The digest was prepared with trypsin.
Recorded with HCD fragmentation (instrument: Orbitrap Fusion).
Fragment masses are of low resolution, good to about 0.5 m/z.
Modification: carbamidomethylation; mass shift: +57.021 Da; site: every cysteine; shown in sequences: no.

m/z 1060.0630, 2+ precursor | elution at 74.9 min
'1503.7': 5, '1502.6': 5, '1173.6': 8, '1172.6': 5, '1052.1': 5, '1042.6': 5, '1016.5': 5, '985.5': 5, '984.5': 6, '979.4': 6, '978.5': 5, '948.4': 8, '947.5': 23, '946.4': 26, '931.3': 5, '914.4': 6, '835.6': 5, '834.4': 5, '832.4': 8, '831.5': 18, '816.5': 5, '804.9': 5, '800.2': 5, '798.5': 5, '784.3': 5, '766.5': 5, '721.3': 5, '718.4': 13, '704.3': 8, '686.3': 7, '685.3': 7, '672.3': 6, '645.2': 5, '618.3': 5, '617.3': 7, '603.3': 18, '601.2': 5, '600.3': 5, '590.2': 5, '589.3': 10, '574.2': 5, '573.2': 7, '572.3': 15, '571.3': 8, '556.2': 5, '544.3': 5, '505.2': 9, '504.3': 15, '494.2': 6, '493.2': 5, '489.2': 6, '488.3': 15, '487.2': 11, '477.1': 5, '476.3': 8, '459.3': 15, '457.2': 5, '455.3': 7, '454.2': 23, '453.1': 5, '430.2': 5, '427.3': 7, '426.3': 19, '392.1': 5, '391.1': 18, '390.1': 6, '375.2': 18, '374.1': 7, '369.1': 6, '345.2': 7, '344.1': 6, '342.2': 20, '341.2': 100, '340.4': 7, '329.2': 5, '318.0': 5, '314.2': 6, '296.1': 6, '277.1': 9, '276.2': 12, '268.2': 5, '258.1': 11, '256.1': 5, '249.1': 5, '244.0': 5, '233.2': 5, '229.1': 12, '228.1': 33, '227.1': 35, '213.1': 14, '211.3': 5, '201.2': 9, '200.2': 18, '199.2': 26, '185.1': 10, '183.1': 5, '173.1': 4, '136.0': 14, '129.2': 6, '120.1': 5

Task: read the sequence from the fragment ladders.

The precursor ion (m/z 1060.0630, charge 2+) has a neutral mass of 2118.111 Da.

y ions, from the C-terminus, starting at water plus a proton (19.018):
y2 276.2: +257.2 = a gap (could be A + W, or C(+57.02) + P, or E + K/Q, or R + T, in either order)
y3 375.2: +99.0 = V
y4 488.3: +113.1 = L/I
y5 603.3: +115.0 = D
y6 718.4: +115.1 = D
y7 831.5: +113.1 = L/I
y8 946.4: +114.9 = D
y10 1172.6: +226.2 = a gap (could be E + P, or L/I + L/I, in either order)
Difference between MH+ and the last y ion: 946.5 = residues left unassigned

With a proton (1.007) as the starting point, the b ladder from the N-terminus reads:
b2 227.1: +226.1 = a gap (could be E + P, or L/I + L/I, in either order)
b3 341.2: +114.1 = N
b4 454.2: +113.0 = L/I
b5 617.3: +163.1 = Y
b6 704.3: +87.0 = S
b8 947.5: +243.2 = a gap (could be D + K/Q, or E + N, or G + W, or R + S, in either order)
b10 1173.6: +226.1 = a gap (could be E + P, or L/I + L/I, in either order)

Together the steps give [gap 226.1]NLYS[gap 243.2][gap 226.1]DLDDLV[gap 257.2], with each open stretch written as its mass. Leu and Ile weigh the same, so both are written L.

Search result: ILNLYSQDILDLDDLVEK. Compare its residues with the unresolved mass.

Gap 226.1 -> IL (226.168)
Gap 243.2 -> QD (243.086)
Gap 226.1 -> IL (226.168)
Gap 257.2 -> EK (257.138)
The whole peptide comes to 2118.110 Da, against 2118.111 measured.

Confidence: almost certain, 99%
Fragment annotation:
| m/z | ion |
|---|---|
| 136.0 | imm. Y |
| 199.2 | a2 |
| 227.1 | b2 |
| 258.1 | y2-H2O |
| 276.2 | y2 |
| 341.2 | b3 |
| 375.2 | y3 |
| 426.3 | a4 |
| 454.2 | b4 |
| 455.3 | b4 iso1 |
| 488.3 | y4 |
| 489.2 | y4 iso1 |
| 589.3 | a5 |
| 600.3 | b5-NH3 |
| 603.3 | y5 |
| 617.3 | b5 |
| 704.3 | b6 |
| 718.4 | y6 |
| 831.5 | y7 |
| 946.4 | y8 |
| 947.5 | b8 |
| 948.4 | b8 iso1 |
| 1172.6 | y10 |
| 1173.6 | b10 |